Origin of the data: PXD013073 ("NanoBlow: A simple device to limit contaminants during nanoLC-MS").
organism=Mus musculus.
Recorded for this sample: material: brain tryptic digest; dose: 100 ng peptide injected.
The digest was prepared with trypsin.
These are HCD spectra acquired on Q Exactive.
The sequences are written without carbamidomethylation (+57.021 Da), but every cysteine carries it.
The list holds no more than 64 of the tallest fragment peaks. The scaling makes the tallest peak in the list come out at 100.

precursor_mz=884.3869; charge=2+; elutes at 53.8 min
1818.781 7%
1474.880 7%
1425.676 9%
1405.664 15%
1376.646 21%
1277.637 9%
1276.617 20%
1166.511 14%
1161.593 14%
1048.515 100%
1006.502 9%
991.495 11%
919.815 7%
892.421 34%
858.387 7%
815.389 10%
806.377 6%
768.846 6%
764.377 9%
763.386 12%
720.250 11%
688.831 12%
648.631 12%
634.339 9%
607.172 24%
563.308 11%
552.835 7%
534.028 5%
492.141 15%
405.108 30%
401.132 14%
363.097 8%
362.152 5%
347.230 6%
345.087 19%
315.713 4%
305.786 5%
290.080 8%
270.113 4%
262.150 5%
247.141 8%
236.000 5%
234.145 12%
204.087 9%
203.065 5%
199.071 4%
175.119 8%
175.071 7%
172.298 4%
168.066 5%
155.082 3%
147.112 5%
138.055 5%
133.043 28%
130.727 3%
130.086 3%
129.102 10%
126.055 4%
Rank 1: DSCEDIGVEEASELSK - almost certain
PTMs: only the fixed ones; Error: +4.3 ppm; Cleavages seen: 13 of 15; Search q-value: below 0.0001; From protein: Adenylate cyclase type 9 (Adcy9, P51830); Protein positions: 1331-1346; Organism: Mus musculus; Precursor neutral mass: 1766.759 Da; Residues whose order the peaks leave open: D1-S2, S12-E13
Fragment annotation: [(129.10, "y1-H2O"), (130.09, "y1-NH3"), (133.04, "imm C(cam)"), (147.11, "y1"), (175.07, "a2"), (203.07, "b2"), (234.15, "y2"), (290.08, "int. CE"), (345.09, "b3-H2O"), (347.23, "y3"), (363.10, "b3"), (405.11, "int. CED"), (492.14, "b4"), (563.31, "y5"), (607.17, "b5"), (634.34, "y6"), (720.25, "b6"), (763.39, "y7"), (892.42, "y8"), (991.50, "y9"), (1048.52, "y10"), (1161.59, "y11"), (1276.62, "y12"), (1405.66, "y13")]